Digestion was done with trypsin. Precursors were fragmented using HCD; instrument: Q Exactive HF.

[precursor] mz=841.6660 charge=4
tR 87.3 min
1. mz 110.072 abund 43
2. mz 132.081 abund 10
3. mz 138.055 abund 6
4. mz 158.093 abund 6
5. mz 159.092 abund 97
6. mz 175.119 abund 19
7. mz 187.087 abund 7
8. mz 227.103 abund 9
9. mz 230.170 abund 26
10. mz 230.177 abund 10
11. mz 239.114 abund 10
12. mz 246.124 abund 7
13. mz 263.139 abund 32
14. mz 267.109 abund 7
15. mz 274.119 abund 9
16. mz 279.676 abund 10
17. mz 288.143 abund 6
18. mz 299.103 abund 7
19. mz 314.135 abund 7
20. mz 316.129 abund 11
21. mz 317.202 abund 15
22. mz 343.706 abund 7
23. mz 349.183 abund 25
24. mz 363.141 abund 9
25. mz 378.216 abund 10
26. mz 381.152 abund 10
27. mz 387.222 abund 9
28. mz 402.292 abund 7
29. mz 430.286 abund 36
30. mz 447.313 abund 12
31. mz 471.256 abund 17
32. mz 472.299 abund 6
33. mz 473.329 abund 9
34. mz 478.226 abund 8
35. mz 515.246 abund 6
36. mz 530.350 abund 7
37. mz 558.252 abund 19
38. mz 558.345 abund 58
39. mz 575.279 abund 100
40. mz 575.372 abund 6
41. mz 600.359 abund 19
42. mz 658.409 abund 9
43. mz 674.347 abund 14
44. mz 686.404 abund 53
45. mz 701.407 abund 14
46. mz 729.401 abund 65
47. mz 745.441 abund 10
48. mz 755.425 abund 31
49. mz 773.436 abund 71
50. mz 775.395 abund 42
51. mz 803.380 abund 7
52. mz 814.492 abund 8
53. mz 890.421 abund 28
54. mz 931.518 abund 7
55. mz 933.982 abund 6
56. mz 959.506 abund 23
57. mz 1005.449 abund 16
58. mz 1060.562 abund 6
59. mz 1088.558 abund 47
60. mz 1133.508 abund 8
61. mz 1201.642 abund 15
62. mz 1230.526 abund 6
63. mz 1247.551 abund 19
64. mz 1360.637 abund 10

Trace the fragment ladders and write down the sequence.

Precursor m/z 841.6660, charge 4+, neutral mass 3362.635 Da.

y ions read from the C-terminal end; the starting point is water plus a proton (19.018):
y1 175.119: +156.101 = R
y3 349.183: +174.064 = a gap consistent with S + S
y4 478.226: +129.043 = E
y5 575.279: +97.053 = P
y6 674.347: +99.068 = V
y7 775.395: +101.048 = T
y8 890.421: +115.026 = D
y9 1005.449: +115.028 = D
y10 1133.508: +128.059 = Q
y11 1247.551: +114.043 = N
y12 1360.637: +113.086 = L/I
What remains between the final y ion and the whole peptide (MH+)? 2003.01 = an open gap

b series (read from the N-terminus; start 1.007, a proton):
b1 317.202: +316.195 = S with the terminal +229.16
b2 430.286: +113.084 = L/I
b3 558.345: +128.059 = Q
b4 686.404: +128.059 = Q
b5 773.436: +87.032 = S
b6 959.506: +186.070 = W
b7 1088.558: +129.052 = E
b8 1201.642: +113.084 = L/I

Between the cleavages of b 1201.642 and y 1360.637, by the precursor mass: 802.37 = an open gap

So far the sequence reads [TMT6plex]-SLQQSWEL[802.37 Da]LNQDDTVPE[174.064 Da]R, with masses in place of the unread parts. Leu and Ile weigh the same, so both are written L.

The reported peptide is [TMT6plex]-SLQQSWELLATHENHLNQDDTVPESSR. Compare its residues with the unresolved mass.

LATHENH weighs 802.372, for the gap of 802.37.
SS weighs 174.064, for the gap of 174.064.
Whole peptide: calculated 3362.633 Da, measured 3362.635.

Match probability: 99%
Assigned peaks: {"175.119": "y1", "349.183": "y3", "478.226": "y4", "575.279": "y5", "288.143": "y5^2", "674.347": "y6", "775.395": "y7", "890.421": "y8", "1005.449": "y9", "1133.508": "y10", "1247.551": "y11", "1360.637": "y12", "317.202": "b1", "430.286": "b2", "558.345": "b3", "686.404": "b4", "773.436": "b5", "959.506": "b6", "1088.558": "b7", "1201.642": "b8", "933.982": "b14^2", "158.093": "y1-NH3", "558.252": "y5-NH3", "1230.526": "y11-NH3", "755.425": "b5-H2O", "402.292": "a2", "530.350": "a3", "658.409": "a4", "745.441": "a5", "931.518": "a6", "1060.562": "a7", "227.103": "int. PE", "239.114": "int. TH", "246.124": "int. SW-CO", "267.109": "int. HE", "274.119": "int. SW", "314.135": "int. PES", "316.129": "int. WE", "363.141": "int. HEN-H2O", "381.152": "int. HEN", "110.072": "immonium H", "159.092": "immonium W", "230.170": "cleaved tag"}